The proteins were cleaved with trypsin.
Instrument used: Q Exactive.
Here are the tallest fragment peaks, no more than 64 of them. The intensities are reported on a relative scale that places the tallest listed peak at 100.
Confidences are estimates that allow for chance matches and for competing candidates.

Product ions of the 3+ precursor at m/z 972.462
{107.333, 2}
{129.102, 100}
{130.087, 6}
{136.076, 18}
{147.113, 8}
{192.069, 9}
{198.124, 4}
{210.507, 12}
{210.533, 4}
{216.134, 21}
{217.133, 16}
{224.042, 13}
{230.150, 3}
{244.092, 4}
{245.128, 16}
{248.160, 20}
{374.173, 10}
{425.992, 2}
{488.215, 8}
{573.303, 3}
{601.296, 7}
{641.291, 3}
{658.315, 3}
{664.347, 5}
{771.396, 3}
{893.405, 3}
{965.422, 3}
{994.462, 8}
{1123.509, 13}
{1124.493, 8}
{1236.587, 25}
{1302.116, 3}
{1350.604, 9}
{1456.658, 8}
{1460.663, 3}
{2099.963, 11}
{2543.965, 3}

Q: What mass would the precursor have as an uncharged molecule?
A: 2914.364 Da, the result of (m/z minus 1.00728) times 3.

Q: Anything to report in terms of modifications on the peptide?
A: No modifications to list.

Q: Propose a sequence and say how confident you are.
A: SKPFENLGITNEEGYIETNDRMETK
Est. probability: 99%
Runners-up: none close

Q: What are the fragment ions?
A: 129.102 -> y1-H2O | 1236.587 -> y10 | 216.134 -> b2 | 248.160 -> y2 | 136.076 -> imm Y | 217.133 -> internal PF-CO | 245.128 -> internal PF | 1123.509 -> y9 | 2099.963 -> y18 | 374.173 -> internal PFE | 1350.604 -> y23++ | 488.215 -> internal PFEN | 147.113 -> y1 | 994.462 -> y8 | 1456.658 -> y12 | 601.296 -> internal PFENL | 130.087 -> y1-NH3 | 664.347 -> y5 | 198.124 -> b2-H2O | 244.092 -> internal EN | 965.422 -> y16++ | 658.315 -> internal PFENLG | 230.150 -> y2-H2O | 893.405 -> y7 | 1302.116 -> y22++